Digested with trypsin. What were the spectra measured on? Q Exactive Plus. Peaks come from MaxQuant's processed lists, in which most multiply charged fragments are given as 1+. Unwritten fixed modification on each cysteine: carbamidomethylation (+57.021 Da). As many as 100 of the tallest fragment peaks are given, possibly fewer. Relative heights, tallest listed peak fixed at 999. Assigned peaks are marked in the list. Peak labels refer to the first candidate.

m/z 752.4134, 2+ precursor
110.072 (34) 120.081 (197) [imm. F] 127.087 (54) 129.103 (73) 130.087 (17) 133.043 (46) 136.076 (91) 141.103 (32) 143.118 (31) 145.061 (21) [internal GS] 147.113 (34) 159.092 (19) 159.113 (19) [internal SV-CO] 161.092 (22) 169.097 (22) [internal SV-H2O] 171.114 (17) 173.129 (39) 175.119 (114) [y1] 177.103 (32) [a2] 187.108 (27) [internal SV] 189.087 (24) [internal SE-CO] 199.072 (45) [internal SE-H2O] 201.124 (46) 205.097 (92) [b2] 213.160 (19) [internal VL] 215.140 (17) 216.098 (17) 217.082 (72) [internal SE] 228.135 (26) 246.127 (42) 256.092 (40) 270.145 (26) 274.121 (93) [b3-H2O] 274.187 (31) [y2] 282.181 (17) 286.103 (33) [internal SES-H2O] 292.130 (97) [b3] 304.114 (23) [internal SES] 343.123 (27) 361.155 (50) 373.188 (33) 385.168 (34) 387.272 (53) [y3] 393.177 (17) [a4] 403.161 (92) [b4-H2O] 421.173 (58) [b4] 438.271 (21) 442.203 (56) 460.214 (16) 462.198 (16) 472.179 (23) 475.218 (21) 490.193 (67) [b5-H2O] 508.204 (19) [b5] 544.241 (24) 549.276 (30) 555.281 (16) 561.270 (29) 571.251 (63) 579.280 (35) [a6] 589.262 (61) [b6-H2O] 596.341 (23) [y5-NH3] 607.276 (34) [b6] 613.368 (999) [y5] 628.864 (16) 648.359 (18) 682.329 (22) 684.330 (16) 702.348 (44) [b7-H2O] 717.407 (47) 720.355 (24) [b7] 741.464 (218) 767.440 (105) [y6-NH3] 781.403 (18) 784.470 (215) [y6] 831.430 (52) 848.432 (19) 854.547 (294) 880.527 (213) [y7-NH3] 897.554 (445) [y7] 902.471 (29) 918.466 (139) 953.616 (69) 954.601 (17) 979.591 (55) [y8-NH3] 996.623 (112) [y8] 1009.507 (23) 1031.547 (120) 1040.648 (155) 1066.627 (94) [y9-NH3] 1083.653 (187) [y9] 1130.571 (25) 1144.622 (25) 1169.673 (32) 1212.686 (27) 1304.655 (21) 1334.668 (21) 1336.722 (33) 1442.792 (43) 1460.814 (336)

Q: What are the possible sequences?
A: FGSESVLK[Carbamyl]PEIVR
Probability correct: 0.90

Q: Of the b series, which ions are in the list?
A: b2, b3, b4, b5, b6 and b7.